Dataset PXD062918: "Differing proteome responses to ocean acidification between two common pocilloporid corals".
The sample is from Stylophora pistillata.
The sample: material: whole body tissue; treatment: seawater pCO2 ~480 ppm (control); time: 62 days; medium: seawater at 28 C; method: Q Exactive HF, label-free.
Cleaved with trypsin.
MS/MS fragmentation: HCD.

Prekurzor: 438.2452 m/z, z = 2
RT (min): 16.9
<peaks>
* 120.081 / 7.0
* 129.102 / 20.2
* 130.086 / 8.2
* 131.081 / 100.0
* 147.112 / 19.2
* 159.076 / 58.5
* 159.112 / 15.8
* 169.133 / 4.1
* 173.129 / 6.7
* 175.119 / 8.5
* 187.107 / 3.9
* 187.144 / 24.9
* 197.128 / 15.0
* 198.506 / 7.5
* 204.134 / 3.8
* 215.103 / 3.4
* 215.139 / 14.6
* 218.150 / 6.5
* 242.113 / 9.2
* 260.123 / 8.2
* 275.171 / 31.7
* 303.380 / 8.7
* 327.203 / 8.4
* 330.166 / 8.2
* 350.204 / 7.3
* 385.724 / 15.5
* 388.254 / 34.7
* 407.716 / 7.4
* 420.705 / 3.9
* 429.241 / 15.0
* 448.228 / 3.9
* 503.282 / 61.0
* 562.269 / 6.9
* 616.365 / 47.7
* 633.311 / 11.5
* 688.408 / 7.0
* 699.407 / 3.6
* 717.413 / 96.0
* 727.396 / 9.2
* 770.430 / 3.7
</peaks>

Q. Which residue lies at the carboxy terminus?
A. Residue: lysine (K).

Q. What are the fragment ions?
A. 147.112 y1 +K; 218.150 y2 +A; 275.171 y3 +G; 388.254 y4 +I; 503.282 y5 +D; 616.365 y6 +L; 717.413 y7 +T; 159.076 b2 +SA; 260.123 b3 +T; 129.102 y1-H2O; 130.086 y1-NH3; 699.407 y7-H2O; 350.204 y7-H2O^2; 385.724 y8-H2O^2; 242.113 b3-H2O; 131.081 a2; 429.241 precursor-H2O^2; 187.144 int TL-CO; 197.128 int TL-H2O; 215.139 int TL; 330.166 int TLD

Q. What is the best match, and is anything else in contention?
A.
1) SATLDIGAK | confident, 99%

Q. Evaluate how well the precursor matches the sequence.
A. m/z calculated: 438.2453. Resulting error: -0.2 ppm.

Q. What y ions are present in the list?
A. y1, y2, y3, y4, y5, y6 and y7.

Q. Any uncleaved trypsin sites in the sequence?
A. Missed sites: 0.

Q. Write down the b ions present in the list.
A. b2 and b3.